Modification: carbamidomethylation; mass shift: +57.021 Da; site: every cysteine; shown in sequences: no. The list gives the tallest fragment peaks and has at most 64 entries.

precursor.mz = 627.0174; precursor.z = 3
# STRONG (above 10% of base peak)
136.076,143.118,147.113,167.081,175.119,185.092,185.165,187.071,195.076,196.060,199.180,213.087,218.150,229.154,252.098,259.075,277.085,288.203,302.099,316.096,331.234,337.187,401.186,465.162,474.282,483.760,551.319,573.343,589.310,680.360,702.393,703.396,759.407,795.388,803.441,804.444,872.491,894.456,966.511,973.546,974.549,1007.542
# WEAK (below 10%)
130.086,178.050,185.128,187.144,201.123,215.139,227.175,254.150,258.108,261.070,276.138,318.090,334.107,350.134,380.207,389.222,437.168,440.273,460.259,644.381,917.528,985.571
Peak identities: y(1)-NH3 (130.09); Imm-Y (136.08); y(1) (147.11); y(2)-NH3 (201.12); y(2) (218.15); b(2) (276.14); internal DEG (302.10); y(3) (331.23); internal EGY (350.13); b(7)^2 (380.21); b(3) (389.22); b(4) (460.26); internal DEGY (465.16); y(5) (551.32); b(5) (573.34); b(6) (644.38); y(6) (680.36); b(7) (759.41); y(7) (795.39); b(8) (872.49); y(8) (894.46); b(9) (985.57); y(9) (1007.54)
Likeliest peptide: M[Oxidation]KIAIADILVDEGYIAK
Confidence: 0.99
Monoisotopic mass: 1878.0172 Da | Matched intensity: 32% | Bonds covered: 14 of 16 | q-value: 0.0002 | Protein match: Small ribosomal subunit protein uS8 (rpsH, C7GCZ1) | Protein positions: 32-48 | Protein's organism: Roseburia intestinalis | Precursor neutral mass: 1878.030 Da

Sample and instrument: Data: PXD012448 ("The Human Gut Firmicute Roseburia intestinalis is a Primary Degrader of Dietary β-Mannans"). Sample origin: Roseburia intestinalis L1-82. Recorded for this sample: strain: L1-82; genome: PRJNA30005; medium: YCFA with 0.5% acetylated galactoglucomannan; time: mid-exponential phase. Digestion was done with trypsin. Instrument and fragmentation method: Q Exactive, HCD.